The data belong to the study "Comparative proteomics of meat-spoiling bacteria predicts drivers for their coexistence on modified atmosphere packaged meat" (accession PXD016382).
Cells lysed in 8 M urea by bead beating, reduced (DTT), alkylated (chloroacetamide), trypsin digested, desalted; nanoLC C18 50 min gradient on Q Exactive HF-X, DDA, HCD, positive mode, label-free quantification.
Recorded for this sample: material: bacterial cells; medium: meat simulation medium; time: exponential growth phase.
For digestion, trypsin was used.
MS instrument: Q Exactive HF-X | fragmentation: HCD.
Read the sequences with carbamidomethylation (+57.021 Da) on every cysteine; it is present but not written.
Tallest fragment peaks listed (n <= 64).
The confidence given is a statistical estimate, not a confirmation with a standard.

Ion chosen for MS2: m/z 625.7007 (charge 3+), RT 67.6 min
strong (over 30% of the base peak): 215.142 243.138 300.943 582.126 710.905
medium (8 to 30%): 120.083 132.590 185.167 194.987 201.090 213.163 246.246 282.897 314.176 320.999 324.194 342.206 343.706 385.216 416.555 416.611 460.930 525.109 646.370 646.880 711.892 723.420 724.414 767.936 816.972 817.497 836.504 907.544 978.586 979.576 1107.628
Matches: {"EIVIEALEAALVSAYKR": "secure"}
Modified residues: none; Chemical formula: C85H143N21O26; Monoisotopic mass: 1874.0513 Da; Share of listed intensity explained: 51%; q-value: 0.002; Precursor neutral mass: 1874.080 Da
Ions assigned: 185.167: internal IV-CO | 201.090: internal EA | 213.163: internal IV | 215.142: a2+ | 243.138: b2+ | 314.176: internal IEA | 324.194: b3-H2O+ | 342.206: b3+ | 646.370: y12++ | 710.905: y13++ | 723.420: y6+ | 816.972: y15++ | 836.504: y7+ | 907.544: y8+ | 978.586: y9+ | 1107.628: y10+